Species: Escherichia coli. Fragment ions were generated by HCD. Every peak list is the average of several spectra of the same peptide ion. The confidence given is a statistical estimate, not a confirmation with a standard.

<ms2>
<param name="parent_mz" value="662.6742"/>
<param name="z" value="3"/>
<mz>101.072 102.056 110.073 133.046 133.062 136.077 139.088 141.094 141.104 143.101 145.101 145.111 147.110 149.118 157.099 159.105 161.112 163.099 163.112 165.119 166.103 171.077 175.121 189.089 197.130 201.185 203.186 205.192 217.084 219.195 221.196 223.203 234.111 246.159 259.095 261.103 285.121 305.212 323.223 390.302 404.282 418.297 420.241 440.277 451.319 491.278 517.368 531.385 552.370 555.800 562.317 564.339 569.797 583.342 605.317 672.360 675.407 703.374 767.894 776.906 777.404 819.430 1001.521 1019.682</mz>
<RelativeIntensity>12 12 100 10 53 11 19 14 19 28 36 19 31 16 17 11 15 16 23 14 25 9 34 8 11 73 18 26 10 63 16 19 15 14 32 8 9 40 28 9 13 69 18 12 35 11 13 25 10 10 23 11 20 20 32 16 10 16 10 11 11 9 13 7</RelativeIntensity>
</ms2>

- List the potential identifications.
  - (+304.21)-ISEETHHALTELSTN	0.99

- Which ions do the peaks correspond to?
  133.062 -> y1 | 234.111 -> y2 | 777.404 -> y7 | 418.297 -> b1 | 1001.521 -> b6 | 569.797 -> b7^2 | 605.317 -> b8^2 | 776.906 -> b11^2 | 217.084 -> y2-NH3 | 703.374 -> b10-H2O^2 | 767.894 -> b11-H2O^2 | 390.302 -> a1 | 102.056 -> immonium E | 110.073 -> immonium H | 305.212 -> tag ion

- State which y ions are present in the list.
  y1, y2 and y7.

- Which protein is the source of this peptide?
  Universal stress protein A (uspA, P0AED0), residues 62 to 76.

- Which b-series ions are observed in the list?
  b1, b6, b7, b8 and b11.

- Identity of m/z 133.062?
  The identity of the m/z 133.062 peak is y1: the last residue (N), charge 1+.